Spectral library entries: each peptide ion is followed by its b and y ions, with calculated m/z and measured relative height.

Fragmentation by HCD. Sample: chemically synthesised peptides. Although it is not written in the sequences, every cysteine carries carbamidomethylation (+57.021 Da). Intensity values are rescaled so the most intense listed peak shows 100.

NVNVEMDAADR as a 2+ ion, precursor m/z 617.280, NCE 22
175.119 2 y1
214.119 62 b2
290.146 3 y2
328.162 25 b3
361.183 4 y3
427.230 26 b4
432.220 5 y4
453.703 1 y8²⁺
510.724 10 y9²⁺
547.247 11 y5
556.273 8 b5
560.259 6 y10²⁺
678.288 24 y6
687.313 3 b6
802.340 1 b7
807.330 69 y7
873.377 1 b8
906.399 27 y8
944.414 1 b9
1020.441 100 y9
1059.441 1 b10

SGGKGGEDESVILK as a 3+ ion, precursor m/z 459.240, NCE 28
145.061 38 b2
147.113 46 y1
202.082 1 b3
236.678 3 y4²⁺
260.197 63 y2
280.194 3 y5²⁺
287.135 9 b7²⁺
330.177 5 b4
344.648 21 b8²⁺
373.281 57 y3
387.199 3 b5
402.229 2 y7²⁺
409.170 9 b9²⁺
452.686 6 b10²⁺
472.349 36 y4
502.220 1 b11²⁺
559.381 100 y5
573.263 26 b7
587.819 10 y11²⁺
616.330 49 y12²⁺
644.841 92 y13²⁺
688.290 66 b8
688.424 27 y6
803.451 21 y7
817.332 16 b9
904.364 14 b10
932.494 2 y8
989.515 4 y9
1003.433 9 b11
1046.536 21 y10
1116.517 3 b12

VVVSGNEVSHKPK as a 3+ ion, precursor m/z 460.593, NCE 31
147.113 5 y1
199.144 31 b2
244.166 15 y2
298.213 3 b3
372.261 4 y3
469.756 4 y8²⁺
498.267 15 y9²⁺
509.319 2 y4
541.783 57 y10²⁺
591.317 100 y11²⁺
596.352 13 y5
640.852 14 y12²⁺
695.420 5 y6
995.527 5 y9
1082.559 5 y10